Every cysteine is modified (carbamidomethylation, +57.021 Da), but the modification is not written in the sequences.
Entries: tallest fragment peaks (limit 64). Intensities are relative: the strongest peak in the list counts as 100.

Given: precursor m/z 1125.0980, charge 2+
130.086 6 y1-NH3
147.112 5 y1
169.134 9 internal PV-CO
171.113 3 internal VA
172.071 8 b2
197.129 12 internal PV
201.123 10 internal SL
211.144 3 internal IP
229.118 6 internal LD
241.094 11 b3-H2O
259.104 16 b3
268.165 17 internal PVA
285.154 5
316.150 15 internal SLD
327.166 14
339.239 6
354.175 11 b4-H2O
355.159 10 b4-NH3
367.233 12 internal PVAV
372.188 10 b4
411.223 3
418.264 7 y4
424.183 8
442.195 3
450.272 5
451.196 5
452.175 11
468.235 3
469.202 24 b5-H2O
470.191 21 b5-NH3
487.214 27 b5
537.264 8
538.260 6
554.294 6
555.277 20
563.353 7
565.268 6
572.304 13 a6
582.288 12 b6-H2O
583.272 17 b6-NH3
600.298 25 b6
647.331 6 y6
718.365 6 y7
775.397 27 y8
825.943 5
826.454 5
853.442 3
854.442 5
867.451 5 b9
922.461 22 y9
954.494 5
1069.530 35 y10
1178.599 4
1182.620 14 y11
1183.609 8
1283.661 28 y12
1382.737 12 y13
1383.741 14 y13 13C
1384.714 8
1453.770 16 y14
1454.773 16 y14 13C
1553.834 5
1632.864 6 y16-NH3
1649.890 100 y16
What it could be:
#1 GNSLDIPVAVTIFFGANDSALK	99%
Chemical formula: C102H161N25O32 | Mass error: +3.3 ppm | Backbone bonds with an ion: 16 of 21 | Species: Homo sapiens | Observed mass: 2248.181 Da

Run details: The biological material was derived from Homo sapiens. Experimental condition: material: cell line; strain: DOV13. The proteins underwent trypsin digestion. For these spectra the fragmentation method was HCD.